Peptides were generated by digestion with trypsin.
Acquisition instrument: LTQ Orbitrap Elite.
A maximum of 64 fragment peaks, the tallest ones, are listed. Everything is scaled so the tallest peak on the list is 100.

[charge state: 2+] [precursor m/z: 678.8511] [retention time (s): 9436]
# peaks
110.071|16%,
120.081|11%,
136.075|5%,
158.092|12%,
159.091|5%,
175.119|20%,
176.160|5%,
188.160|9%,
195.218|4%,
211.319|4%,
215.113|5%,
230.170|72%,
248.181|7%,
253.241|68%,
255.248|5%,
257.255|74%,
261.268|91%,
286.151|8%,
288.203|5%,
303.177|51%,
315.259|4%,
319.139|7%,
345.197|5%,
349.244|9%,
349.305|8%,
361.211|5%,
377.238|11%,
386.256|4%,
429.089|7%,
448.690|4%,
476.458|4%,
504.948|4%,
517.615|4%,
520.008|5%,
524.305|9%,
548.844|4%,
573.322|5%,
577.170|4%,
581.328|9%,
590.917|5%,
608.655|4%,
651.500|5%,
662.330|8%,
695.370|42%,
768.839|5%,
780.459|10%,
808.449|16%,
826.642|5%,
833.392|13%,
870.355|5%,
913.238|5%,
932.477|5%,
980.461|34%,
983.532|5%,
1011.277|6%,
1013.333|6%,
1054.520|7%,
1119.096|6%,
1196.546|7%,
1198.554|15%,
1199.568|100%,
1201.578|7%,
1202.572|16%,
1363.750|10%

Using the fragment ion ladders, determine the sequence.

For the precursor at m/z 678.8511 in charge state 2+, the neutral mass is 1355.688 Da.

The y ladder begins at 19.018 (water plus a proton) and is read from the C-terminus:
y1 175.119: +156.101 = R
y? 303.177: +128.058 = tentatively Q, or A + G, order unknown
y? 662.330: +359.153 = a stretch of undetermined residues
y? 833.392: +171.062 = tentatively G + N, order unknown
y? 980.461: +147.069 = F
How far from the last y ion to MH+? 376.23 = F with the terminal +229.16

From the N-terminus, the b series, with one proton (1.007) as its origin:
b1 377.238: +376.231 = F with the terminal +229.16
b2 524.305: +147.067 = F
b3 581.328: +57.023 = G
b4 695.370: +114.042 = N
b5 808.449: +113.079 = L/I
b7 1054.520: +246.071 = tentatively D + M, order unknown
MH+ - H2O - last b ion: 284.16 = tentatively Q + R, order unknown

These singly charged ions give only part of the sequence: (+229.16)-FFGNL[246.071 Da][128.058 Da]R. I and L are not distinguished.

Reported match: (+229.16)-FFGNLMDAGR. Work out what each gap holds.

Gap 246.071 -> MD (246.067)
Gap 128.058 -> AG (128.059)
Total: 1355.686 Da calculated, 1355.688 Da from the precursor.

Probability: 99%
Ion assignments: intact tag (230.170); y3 (303.177); b4 (695.370); y9 (980.461); y1 (175.119); b5 (808.449); y8 (833.392); y1-NH3 (158.092); Imm-F (120.081); b1 (377.238); a5 (780.459); a1 (349.244); b3 (581.328); b2 (524.305); y6 (662.330); y3-NH3 (286.151); internal-FGN (319.139); b7 (1054.520); y2-NH3 (215.113)